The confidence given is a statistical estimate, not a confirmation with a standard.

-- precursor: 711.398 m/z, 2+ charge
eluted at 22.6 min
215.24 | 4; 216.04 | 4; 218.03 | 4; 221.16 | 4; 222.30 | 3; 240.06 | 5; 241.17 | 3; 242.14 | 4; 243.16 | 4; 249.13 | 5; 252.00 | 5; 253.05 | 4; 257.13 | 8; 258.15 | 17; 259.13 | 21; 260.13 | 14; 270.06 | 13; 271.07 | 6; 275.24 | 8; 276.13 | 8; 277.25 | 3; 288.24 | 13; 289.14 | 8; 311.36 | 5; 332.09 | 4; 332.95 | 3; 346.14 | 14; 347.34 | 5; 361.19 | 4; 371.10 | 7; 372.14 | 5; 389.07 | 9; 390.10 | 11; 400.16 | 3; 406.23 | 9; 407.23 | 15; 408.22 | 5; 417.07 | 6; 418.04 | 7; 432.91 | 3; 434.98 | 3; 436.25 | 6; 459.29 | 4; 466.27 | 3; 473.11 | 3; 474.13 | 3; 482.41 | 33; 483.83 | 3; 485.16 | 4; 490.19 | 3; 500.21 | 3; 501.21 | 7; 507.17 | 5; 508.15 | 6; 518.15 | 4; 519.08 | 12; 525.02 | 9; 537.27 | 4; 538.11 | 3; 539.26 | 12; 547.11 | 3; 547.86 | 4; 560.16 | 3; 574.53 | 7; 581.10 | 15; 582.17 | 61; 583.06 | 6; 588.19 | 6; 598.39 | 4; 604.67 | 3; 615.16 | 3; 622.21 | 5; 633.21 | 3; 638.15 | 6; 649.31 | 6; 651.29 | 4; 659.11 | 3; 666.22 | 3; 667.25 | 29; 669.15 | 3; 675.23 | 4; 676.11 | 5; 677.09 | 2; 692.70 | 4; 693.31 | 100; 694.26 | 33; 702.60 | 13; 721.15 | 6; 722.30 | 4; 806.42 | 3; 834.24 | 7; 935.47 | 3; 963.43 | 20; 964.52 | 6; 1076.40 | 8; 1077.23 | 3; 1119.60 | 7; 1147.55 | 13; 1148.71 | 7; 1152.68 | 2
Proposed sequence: VNDRHVIEIAQK (prob. 99%)
Molecular formula: C61H104N20O19
Calculated monoisotopic mass: 1420.7787 Da
Bonds covered: 6 of 11
Observed mass: 1420.781 Da
Residues whose order the peaks leave open: V1-R4, V6-I7, Q11-K12
Assigned peaks:
ion	m/z
y(2)	275.24
y(3)	346.14
y(4)	459.29
y(5)	588.19
b(4)	485.16
b(5)	622.21
b(8)	963.43
b(8)^2+	482.41
b(10)	1147.55
y(2)-H2O	257.13
y(2)-NH3	258.15
a(6)	693.31
precursor-H2O^2+	702.60
b(8) isotope	964.52
b(10) isotope	1148.71

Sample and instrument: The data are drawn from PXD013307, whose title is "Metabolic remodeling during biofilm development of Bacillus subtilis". The analysed material came from Bacillus subtilis subsp. subtilis NCIB 3610 = ATCC 6051 = DSM 10. Sample details: strain: NCIB 3610; material: pellicle biofilm cells; time: 28 h. Proteins were cut into peptides with trypsin. The spectra were recorded with HCD fragmentation. Fragment m/z values are accurate only to about 0.5.